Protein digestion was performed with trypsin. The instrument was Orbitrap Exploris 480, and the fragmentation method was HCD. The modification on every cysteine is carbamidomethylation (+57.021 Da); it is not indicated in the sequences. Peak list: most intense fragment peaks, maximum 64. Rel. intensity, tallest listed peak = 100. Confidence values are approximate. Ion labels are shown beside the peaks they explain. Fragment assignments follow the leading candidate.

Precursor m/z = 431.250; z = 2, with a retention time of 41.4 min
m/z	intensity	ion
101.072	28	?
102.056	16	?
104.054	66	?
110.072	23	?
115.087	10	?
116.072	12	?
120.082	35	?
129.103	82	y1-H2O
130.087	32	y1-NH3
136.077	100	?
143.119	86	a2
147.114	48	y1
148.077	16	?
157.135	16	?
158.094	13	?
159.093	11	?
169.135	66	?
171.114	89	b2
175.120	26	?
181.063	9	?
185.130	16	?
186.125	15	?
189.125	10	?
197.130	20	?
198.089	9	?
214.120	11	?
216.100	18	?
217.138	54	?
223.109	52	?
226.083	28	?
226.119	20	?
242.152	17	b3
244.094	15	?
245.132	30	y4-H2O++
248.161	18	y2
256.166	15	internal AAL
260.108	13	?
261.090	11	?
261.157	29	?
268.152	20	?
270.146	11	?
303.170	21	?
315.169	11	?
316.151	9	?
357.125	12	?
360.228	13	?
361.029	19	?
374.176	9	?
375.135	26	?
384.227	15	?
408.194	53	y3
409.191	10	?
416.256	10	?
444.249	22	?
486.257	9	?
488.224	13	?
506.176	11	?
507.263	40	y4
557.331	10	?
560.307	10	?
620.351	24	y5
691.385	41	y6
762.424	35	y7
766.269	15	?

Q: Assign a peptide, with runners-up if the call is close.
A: VAALVCTK
Estimated probability: 99%